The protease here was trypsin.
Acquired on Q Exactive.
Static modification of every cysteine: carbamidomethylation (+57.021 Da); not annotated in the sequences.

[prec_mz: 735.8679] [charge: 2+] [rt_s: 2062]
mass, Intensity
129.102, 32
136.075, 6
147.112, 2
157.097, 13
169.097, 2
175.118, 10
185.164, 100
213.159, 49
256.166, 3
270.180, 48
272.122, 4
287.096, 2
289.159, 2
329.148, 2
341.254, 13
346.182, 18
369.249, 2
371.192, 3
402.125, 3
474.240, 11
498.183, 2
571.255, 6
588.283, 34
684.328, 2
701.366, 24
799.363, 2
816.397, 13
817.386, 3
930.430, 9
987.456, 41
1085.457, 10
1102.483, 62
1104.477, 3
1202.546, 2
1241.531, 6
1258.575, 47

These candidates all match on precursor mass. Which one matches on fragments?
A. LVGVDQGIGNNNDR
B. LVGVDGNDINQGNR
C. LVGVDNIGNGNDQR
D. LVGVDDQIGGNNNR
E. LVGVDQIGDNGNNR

Option B.

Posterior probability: 0.99
Assigned peaks:
185.164  a2
1102.483  y10
213.159  b2
270.180  b3
1258.575  y12
987.456  y9
588.283  y5
129.102  internal VG-CO
701.366  y6
346.182  y3
341.254  a4
157.097  internal VG
816.397  y7
474.240  y4
175.118  y1
1085.457  y10-NH3
930.430  y8
571.255  y5-NH3
272.122  internal GVD
371.192  internal VGVD
256.166  internal VGV
402.125  internal DGND
799.363  y7-NH3
369.249  b4
287.096  internal DGN
289.159  y2